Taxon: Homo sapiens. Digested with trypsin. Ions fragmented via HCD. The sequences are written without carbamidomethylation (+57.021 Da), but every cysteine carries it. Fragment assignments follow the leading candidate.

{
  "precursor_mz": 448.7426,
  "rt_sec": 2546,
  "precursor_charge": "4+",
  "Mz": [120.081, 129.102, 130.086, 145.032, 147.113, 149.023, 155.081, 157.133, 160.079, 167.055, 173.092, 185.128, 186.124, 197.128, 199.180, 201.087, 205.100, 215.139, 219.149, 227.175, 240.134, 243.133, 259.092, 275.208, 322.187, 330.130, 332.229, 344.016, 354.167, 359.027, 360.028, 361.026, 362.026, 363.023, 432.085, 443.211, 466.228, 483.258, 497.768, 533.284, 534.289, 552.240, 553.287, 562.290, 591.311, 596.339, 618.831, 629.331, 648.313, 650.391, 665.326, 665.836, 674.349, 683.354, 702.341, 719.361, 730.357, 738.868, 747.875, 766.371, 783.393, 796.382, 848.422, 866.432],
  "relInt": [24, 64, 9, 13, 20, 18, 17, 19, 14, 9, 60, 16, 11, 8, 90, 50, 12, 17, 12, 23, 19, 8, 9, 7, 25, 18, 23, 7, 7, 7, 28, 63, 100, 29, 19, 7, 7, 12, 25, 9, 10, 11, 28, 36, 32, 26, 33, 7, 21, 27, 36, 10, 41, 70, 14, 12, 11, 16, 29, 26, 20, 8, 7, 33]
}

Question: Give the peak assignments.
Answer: {"Imm-F": 120.081, "y1-H2O": 129.102, "y1-NH3": 130.086, "y1": 147.113, "internal LA-CO": 157.133, "internal AE-CO": 173.092, "internal LA": 185.128, "internal GK": 186.124, "a2": 199.180, "internal AE": 201.087, "internal EI-CO": 215.139, "b2": 227.175, "internal EI": 243.133, "internal EE": 259.092, "y2": 275.208, "internal AEE": 330.130, "y3": 332.229, "internal LAEE": 443.211, "y9^2": 497.768, "y5": 534.289, "y10-H2O^2": 553.287, "y10^2": 562.290, "y6": 591.311, "y11^2": 618.831, "y12-H2O^2": 674.349, "y12^2": 683.354, "y7-NH3": 702.341, "y7": 719.361, "y13-H2O^2": 738.868, "y13^2": 747.875, "y14^2": 783.393, "y8-H2O": 848.422, "y8": 866.432}

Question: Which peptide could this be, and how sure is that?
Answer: LLAEEIEKFQGSDGKK [99%]

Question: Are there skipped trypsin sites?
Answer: 2 (after K8 and K15).